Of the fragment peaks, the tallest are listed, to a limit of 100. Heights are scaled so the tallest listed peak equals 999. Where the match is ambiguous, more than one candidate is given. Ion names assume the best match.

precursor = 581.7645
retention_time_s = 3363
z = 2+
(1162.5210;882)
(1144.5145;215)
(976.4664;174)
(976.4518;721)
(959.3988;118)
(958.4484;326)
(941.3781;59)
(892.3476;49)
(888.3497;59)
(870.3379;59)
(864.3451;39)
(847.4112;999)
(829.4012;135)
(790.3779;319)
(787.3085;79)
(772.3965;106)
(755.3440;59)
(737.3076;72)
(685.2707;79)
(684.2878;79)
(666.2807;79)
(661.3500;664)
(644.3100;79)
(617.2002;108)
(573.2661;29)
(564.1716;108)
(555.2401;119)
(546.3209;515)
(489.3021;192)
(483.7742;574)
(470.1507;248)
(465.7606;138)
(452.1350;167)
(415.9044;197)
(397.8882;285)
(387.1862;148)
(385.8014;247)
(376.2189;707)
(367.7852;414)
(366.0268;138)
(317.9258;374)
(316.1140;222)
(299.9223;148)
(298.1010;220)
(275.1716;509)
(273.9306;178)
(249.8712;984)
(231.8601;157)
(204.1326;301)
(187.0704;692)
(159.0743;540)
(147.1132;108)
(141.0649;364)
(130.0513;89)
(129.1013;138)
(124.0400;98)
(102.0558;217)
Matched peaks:
  147.1132 y1 +K
  204.1326 y2 +G
  275.1716 y3 +A
  376.2189 y4 +T
  489.3021 y5 +L
  546.3209 y6 +G
  661.3500 y7 +D
  847.4112 y9 +GE
  976.4518 y10 +E
  187.0704 b2 +GE
  316.1140 b3 +E
  617.2002 b6 +GED
  787.3085 b8 +GL
  888.3497 b9 +T
  959.3988 b10 +A
  129.1013 y1-H2O
  772.3965 y8-H2O
  387.1862 y8-NH3^2
  829.4012 y9-H2O
  958.4484 y10-H2O
  298.1010 b3-H2O
  870.3379 b9-H2O
  941.3781 b10-H2O
  159.0743 a2
  1162.5210 prec
  102.0558 E immonium
Ranked matches:
- GEEGEDGLTAGK | 99%
Molecular formula: C46H75N13O22
Precursor mass error: -0.4 ppm
Share of listed intensity explained: 58%
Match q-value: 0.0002
Observed mass: 1161.514 Da
Termini: one end was not made by the enzyme

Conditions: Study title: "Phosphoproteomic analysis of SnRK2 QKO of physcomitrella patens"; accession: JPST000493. Sample details: organism: Physcomitrella patens. The peptides come from proteins digested with trypsin. Instrument = TripleTOF 5600.